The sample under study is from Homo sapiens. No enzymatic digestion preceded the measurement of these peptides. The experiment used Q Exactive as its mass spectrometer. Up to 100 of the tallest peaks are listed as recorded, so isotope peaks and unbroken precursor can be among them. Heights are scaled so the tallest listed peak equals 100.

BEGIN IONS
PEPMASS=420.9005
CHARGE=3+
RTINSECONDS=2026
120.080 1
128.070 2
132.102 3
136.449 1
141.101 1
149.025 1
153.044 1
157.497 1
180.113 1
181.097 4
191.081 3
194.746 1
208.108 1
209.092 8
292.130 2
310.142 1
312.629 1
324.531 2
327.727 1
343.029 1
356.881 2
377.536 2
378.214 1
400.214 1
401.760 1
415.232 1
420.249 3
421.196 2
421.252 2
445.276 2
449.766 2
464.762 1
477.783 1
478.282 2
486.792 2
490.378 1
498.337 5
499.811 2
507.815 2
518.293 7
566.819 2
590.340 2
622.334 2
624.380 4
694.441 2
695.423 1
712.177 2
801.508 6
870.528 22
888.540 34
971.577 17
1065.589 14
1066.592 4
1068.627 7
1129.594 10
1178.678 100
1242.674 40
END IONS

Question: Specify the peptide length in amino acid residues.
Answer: It contains 10 residues.

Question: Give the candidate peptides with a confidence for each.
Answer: QPM(+15.99)SFRPRIL
Conf.: very strong

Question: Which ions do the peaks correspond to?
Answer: [(888.54, "y(7)"), (870.53, "y(7)-H2O"), (971.58, "y(8)-CH4SO"), (1065.59, "b(9)-CH4SO"), (1129.59, "b(9)"), (209.09, "b(2)-NH3"), (1068.63, "y(9)-CH4SO"), (518.29, "y(8)^2+"), (801.51, "y(6)"), (498.34, "y(4)"), (1066.59, "b(9)-CH4SO M+1"), (132.10, "y(1)"), (566.82, "y(9)^2+"), (378.21, "y(9)^3+"), (327.73, "y(5)^2+"), (208.11, "b(2)-H2O"), (120.08, "immonium F")]